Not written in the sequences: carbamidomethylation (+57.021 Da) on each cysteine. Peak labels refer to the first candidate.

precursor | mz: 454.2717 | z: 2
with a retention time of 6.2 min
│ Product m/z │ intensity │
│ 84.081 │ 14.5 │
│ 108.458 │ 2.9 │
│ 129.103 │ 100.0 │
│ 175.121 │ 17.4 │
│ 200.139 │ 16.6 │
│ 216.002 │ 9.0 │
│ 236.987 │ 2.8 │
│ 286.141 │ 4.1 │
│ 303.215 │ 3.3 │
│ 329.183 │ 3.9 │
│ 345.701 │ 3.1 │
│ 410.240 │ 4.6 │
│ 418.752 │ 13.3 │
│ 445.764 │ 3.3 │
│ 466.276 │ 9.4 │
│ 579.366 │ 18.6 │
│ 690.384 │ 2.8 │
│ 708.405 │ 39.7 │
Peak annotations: y5 at 708.405 | y4 at 579.366 | y1 at 175.121 | b2 at 200.139 | K-NH3 immonium at 84.081 | y6^2 at 418.752 | y3 at 466.276 | y6-NH3^2 at 410.240 | b3 at 329.183 | y2 at 303.215 | precursor-NH3^2 at 445.764 | y5-H2O^2 at 345.701 | y5-H2O at 690.384
Likeliest peptide: AKELYKR [99%]
Chemical formula: C41H70N12O11 | Theoretical neutral mass: 906.5287 Da | Error: +0.2 ppm | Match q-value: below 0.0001 | Source protein: Protein translocase subunit SecA (secA, Q0RR55) | Organism: Frankia alni | Measured neutral mass: 906.529 Da

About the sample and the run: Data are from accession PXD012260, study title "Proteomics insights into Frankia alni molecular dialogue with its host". The sample comes from Frankia alni ACN14a. Recorded for this sample: strain: ACN14a. Digestion: trypsin. Note that the instrument was Q Exactive.